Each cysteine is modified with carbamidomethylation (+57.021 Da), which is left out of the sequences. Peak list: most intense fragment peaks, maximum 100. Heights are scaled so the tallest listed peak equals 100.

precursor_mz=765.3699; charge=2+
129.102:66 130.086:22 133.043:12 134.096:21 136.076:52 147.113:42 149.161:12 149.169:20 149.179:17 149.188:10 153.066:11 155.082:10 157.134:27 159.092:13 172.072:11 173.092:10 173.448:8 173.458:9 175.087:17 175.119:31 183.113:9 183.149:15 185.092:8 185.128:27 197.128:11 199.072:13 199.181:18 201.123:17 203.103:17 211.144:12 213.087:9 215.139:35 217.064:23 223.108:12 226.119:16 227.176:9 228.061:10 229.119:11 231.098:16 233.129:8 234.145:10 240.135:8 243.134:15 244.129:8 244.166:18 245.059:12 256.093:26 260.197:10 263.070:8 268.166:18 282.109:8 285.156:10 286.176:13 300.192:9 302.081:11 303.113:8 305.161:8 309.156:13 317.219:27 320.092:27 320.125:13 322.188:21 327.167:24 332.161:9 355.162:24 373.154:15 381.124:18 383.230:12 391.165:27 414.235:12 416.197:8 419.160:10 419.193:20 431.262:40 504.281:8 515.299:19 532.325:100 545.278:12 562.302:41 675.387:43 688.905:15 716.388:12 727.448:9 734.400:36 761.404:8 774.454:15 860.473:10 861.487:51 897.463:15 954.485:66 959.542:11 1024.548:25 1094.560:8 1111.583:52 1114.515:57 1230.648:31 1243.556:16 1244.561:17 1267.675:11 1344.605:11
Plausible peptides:
* M[+15.9949]N[+0.9840]GVSYSVLMNGLK - almost certain
Elemental formula: C65H108N16O22S2
Precursor mass error: -0.9 ppm
Cleavages seen: 12 of 13
Source protein: Large ribosomal subunit protein bL20 (rplT, Q8RGH2)
Protein positions: 70-83
Taxon: Fusobacterium nucleatum
Residues the ladder does not order: M1-N2
What each peak is: 129.102 is y1-18 | 130.086 is y1-17 | 136.076 is imm(Y) | 147.113 is y1 | 199.072 is b2-64 | 226.119 is internal GVS-18 | 244.129 is internal GVS | 245.059 is b2-18 | 256.093 is b3-64 | 260.197 is y2 | 263.070 is b2 | 285.156 is internal NGL | 300.192 is y3-17 | 302.081 is b3-18 | 303.113 is internal MNG | 317.219 is y3 | 320.092 is b3 | 355.162 is b4-64 | 391.165 is a4 | 414.235 is y4-17 | 416.197 is internal LMNG | 419.160 is b4 | 431.262 is y4 | 545.278 is y5-17 | 562.302 is y5 | 675.387 is y6 | 774.454 is y7 | 861.487 is y8 | 1024.548 is y9 | 1094.560 is y10-17 | 1111.583 is y10 | 1267.675 is y12

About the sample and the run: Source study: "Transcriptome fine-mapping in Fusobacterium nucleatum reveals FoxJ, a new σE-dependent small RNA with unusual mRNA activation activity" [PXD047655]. Sampled organism(s): Fusobacterium nucleatum subsp. nucleatum ATCC 23726. Gel band excision with in-gel trypsin digestion, or reduction/alkylation, acetone precipitation, Lys-C/trypsin digestion of total protein; nanoLC-MS/MS on Orbitrap Fusion ETD with EASY-nLC 1000; MaxQuant label-free quantification. Experimental condition: strain: ATCC 23726; material: cells; genome: NZ_CP028109.1. Digestion was done with trypsin. Acquisition details: instrument Orbitrap Fusion, fragmentation HCD.